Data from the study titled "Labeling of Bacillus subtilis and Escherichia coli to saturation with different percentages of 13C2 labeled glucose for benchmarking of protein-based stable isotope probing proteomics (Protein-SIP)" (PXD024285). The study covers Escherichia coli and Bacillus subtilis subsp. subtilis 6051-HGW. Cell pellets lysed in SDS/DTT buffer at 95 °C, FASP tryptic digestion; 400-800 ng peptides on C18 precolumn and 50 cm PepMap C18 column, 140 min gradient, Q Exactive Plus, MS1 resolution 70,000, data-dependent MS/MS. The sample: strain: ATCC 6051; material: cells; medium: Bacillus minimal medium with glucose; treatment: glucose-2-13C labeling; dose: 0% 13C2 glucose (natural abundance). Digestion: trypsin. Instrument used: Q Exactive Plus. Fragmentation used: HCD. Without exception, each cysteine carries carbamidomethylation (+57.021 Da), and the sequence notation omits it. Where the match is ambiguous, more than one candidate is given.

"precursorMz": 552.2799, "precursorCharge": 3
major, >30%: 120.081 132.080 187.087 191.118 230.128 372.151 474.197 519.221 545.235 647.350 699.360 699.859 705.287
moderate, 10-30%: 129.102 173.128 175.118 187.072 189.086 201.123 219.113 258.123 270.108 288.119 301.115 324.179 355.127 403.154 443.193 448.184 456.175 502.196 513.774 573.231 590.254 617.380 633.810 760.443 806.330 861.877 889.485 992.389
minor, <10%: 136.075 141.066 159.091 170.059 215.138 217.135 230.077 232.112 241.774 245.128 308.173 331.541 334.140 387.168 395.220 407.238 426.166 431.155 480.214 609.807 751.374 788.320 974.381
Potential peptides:
1. AWLEEHEIPFVER (99%)
Elemental formula: C77H111N19O22; Calculated mass: 1653.8151 Da; Precursor mass error: +1.7 ppm; Matched intensity: 35%; Bonds covered: 6 of 12; Species: Bacillus subtilis; Neutral mass: 1653.818 Da; Order not fixed by the main ion series: A1-W2, L3-E5, P9-E12
Fragment ions: 120.081 immonium F, 647.350 y5, 230.128 a2, 699.859 y11²⁺+i, 699.360 y11²⁺, 175.118 y1, 258.123 b2, 889.485 y7, 513.774 y8²⁺, 760.443 y6, 324.179 y5²⁺, 633.810 y10-H2O²⁺, 159.091 immonium W